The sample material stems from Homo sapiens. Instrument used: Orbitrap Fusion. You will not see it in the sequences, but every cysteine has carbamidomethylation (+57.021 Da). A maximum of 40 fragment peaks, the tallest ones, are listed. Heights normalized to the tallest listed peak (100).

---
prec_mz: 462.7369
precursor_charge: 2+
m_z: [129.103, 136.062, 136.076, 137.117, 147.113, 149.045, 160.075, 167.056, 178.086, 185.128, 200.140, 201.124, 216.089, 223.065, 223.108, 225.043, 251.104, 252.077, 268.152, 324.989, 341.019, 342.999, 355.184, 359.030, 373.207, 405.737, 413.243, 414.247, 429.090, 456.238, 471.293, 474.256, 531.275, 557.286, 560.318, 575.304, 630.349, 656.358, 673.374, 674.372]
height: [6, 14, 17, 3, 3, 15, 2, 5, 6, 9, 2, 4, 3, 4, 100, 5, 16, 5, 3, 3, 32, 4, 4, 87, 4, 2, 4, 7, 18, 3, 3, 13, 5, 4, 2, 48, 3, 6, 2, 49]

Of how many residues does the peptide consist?
The peptide is 8 residues long.

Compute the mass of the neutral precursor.
The value is 923.459 Da, the product of (m/z − 1.00728) and 2.

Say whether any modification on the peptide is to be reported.
Yes: a heavy SILAC label on R8.

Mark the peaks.
y1 185.13; y3 373.21; y4 474.26; y5 575.30; y6 674.37; b2 251.10; y4-H2O 456.24; y6-H2O 656.36; a2 223.11; internal-VT 201.12; imm(Y) 136.08

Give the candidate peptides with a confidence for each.
SYVTTSTR(+10.01)
Assignment confidence: firm

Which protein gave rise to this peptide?
Vimentin (VIM, P08670), residues 29 to 36.

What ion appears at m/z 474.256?
m/z 474.256, ion y4, the last 4 residues (TSTR), charge 1+.

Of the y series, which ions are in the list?
y1, y3, y4, y5 and y6.

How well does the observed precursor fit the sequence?
m/z (calc) = 462.7367; error = +0.5 ppm.